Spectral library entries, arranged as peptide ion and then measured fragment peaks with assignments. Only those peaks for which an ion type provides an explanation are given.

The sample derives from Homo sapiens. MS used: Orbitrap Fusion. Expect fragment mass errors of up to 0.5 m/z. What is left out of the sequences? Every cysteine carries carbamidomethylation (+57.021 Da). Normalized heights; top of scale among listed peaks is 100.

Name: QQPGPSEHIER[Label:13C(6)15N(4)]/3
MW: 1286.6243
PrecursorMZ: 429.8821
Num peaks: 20
185.1 77 y1
239.1 52 b2-18
240.1 52 b2-17
296.1 17 y2-18
314.1 48 y2
354.1 20 b3
427.2 64 y3
439.2 80 y7(2+)
467.9 82 y8(2+)
546.3 17 y4-18
564.3 100 y4
565.3 21 y4+i
693.3 40 y5
694.3 16 y5+i
780.3 74 y6
781.3 34 y6+i
877.4 39 y7
878.4 21 y7+i
934.4 94 y8
935.4 34 y8+i
Probability correct: 99%

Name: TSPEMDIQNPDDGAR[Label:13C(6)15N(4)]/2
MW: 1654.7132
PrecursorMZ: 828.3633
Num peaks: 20
171.0 19 b2-18
185.1 39 y1
313.2 100 y3
428.2 45 y4
429.1 17 y4+i
543.3 19 y5
640.3 58 y6
641.3 26 y6+i
734.5 21 y13(2+)
754.3 41 y7
755.3 20 y7+i
865.4 22 y8-17
882.3 57 y8
883.3 28 y8+i
995.4 38 y9
1110.4 46 y10
1111.4 27 y10+i
1241.4 44 y11
1242.4 29 y11+i
1370.5 18 y12
Probability correct: 99%

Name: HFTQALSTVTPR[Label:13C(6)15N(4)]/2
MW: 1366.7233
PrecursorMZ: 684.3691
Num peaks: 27
185.2 16 y1
257.1 66 a2
264.1 10 y2-18
268.1 7 b2-17
282.1 10 y2
285.1 88 b2
383.2 8 y3
386.2 9 b3
482.3 7 y4
583.3 6 y5
585.3 7 b5
670.3 21 y6
671.3 7 y6+i
675.5 21 precursor-18(2+)
783.4 18 y7
784.4 7 y7+i
836.4 5 y8-18
854.4 29 y8
855.5 10 y8+i
964.5 8 y9-18
982.5 27 y9
983.5 13 y9+i
1065.6 14 y10-18
1083.5 100 y10
1084.5 55 y10+i
1230.6 37 y11
1231.5 23 y11+i
Probability correct: 99%

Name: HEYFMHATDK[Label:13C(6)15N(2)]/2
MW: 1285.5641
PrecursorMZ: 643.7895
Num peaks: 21
136.1 35 imm(Y)
137.1 75 y1-18
155.1 55 y1
239.2 62 a2
249.1 31 b2-18
267.1 100 b2
270.1 26 y2
371.2 29 y3
412.3 32 b3-18
423.3 42 b6(2+)
425.2 22 y4-17
442.3 27 y4
579.3 48 y5
634.6 45 precursor-18(2+)
708.3 46 b5
709.4 21 b5+i
710.3 27 y6
1020.4 52 y8
1021.5 34 y8+i
1131.5 21 y9-18
1149.5 31 y9
Probability correct: 99%